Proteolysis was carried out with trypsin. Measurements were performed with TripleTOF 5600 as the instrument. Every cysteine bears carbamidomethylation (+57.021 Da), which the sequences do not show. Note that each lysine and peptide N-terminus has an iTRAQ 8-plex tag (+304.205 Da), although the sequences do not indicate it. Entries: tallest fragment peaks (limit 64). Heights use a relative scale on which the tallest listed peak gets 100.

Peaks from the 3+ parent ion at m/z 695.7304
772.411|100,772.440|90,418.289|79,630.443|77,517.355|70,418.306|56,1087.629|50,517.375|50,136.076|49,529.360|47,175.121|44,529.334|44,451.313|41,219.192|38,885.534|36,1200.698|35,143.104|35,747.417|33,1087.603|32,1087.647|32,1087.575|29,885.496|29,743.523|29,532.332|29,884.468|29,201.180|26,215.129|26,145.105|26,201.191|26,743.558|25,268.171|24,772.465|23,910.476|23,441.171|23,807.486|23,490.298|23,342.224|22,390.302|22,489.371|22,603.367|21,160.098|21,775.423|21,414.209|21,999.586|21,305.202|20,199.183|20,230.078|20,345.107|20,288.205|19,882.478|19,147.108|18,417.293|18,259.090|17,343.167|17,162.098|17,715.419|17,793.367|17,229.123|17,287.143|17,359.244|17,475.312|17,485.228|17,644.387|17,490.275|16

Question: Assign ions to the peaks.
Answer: y1+ at 175.121, y2+ at 288.205, y3+ at 359.244, a1+ at 390.302, b1+ at 418.289, a2+ at 489.371, b2+ at 517.355, b3+ at 630.443, y7+ at 715.419, b4+ at 743.523, y8+ at 772.440, b7+ at 1087.629, b8+ at 1200.698

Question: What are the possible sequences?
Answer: LVLLNDDLIGADAVALR (99%)

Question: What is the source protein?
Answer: RNase H type-1 domain-containing protein (Ahy_A10g047139, A0A445B1N1), residues 247 to 263 (shared; other genes: 1).

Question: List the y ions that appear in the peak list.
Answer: y1, y2, y3, y7 and y8.

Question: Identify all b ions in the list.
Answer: b1, b2, b3, b4, b7 and b8.

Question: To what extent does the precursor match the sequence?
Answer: Using the theoretical m/z of 695.7455, one obtains an error of -21.8 ppm.